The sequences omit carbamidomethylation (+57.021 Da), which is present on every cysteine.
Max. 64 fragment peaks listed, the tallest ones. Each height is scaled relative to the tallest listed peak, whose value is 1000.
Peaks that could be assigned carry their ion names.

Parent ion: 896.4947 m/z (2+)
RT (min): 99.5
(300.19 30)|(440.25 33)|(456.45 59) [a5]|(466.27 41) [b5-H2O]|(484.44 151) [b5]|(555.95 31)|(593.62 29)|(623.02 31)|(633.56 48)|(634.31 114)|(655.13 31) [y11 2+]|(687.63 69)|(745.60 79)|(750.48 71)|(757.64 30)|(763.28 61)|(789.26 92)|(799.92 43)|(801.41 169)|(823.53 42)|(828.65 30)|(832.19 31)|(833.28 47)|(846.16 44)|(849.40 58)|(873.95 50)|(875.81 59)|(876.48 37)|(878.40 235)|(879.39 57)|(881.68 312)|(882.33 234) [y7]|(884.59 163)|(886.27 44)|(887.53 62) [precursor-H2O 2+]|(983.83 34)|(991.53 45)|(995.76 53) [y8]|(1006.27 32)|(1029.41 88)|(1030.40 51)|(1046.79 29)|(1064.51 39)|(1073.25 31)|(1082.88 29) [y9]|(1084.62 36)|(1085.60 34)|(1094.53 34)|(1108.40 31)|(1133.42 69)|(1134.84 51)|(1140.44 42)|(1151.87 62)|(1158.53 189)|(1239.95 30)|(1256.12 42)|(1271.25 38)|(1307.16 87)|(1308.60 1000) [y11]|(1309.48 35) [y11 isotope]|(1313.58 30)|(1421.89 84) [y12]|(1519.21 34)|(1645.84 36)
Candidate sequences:
  SPSVIPESILEPYNIK(+6), 0.55

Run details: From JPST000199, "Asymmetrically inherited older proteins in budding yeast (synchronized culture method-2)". The sample was sourced from Saccharomyces cerevisiae. The study seeks yeast proteins whose older copies are preferentially retained by mother cells at division, which may contribute to replicative aging. Virgin G1 cells were grown through one synchronized cycle while newly synthesized proteins were labelled with stable-isotope amino acids; mother and daughter cells were then separated and their proteomes analysed in three datasets, each fractionated. Sample conditions: run type: fraction series; material: daughter cells; time: one synchronized cell cycle from virgin G1 cells; fraction: 5. Digestion protease: trypsin. For these measurements the instrument was LTQ Orbitrap. Fragment tolerance: 0.5 m/z.